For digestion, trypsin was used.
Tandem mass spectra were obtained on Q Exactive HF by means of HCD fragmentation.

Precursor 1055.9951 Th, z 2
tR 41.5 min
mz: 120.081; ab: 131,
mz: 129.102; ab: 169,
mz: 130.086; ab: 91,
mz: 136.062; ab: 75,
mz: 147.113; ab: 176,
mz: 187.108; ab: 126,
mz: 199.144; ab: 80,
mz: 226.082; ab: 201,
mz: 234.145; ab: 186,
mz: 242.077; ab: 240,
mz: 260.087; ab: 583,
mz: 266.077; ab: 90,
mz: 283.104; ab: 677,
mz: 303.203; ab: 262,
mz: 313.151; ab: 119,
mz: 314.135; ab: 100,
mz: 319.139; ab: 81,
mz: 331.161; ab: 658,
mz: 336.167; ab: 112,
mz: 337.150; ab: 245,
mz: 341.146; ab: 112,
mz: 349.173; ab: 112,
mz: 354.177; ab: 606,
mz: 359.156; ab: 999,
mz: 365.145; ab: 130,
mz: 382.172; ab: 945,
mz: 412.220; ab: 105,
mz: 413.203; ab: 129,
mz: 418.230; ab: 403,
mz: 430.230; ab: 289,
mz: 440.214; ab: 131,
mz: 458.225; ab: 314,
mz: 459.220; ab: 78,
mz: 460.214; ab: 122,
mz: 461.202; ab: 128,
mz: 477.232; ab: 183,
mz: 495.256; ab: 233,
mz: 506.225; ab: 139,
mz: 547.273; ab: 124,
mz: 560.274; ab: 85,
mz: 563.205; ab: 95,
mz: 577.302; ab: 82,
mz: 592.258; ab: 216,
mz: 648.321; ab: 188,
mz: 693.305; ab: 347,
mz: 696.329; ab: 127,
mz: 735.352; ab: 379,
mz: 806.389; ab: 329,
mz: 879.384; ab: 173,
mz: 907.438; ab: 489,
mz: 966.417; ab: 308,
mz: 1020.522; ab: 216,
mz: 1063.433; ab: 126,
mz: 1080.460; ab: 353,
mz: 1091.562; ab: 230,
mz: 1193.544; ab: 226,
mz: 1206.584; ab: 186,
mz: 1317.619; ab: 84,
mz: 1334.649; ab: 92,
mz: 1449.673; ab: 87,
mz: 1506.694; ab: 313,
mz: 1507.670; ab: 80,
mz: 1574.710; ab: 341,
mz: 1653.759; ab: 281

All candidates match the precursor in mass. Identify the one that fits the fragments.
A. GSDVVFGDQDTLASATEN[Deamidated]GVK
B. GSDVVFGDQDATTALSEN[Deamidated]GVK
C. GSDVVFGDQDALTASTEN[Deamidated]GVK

Option C, GSDVVFGDQDALTASTEN[Deamidated]GVK. Ion types: b and y; matched: 15 for A, 14 for B and 18 for C.

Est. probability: 0.99
Peak annotations: y1 +K 147.113 | y3 +GV 303.203 | y4 +N[Deamidated] 418.230 | y5 +E 547.273 | y6 +T 648.321 | y7 +S 735.352 | y8 +A 806.389 | y9 +T 907.438 | y10 +L 1020.522 | y11 +A 1091.562 | y12 +D 1206.584 | y13 +Q 1334.649 | y14 +D 1449.673 | y15 +G 1506.694 | y16 +F 1653.759 | b3 +GSD 260.087 | b4 +V 359.156 | b5 +V 458.225 | y1-H2O 129.102 | y1-NH3 130.086 | y13-NH3 1317.619 | b3-H2O 242.077 | b4-H2O 341.146 | b5-H2O 440.214 | a4 331.161 | a5 430.230 | int. VV 199.144 | imm(F) 120.081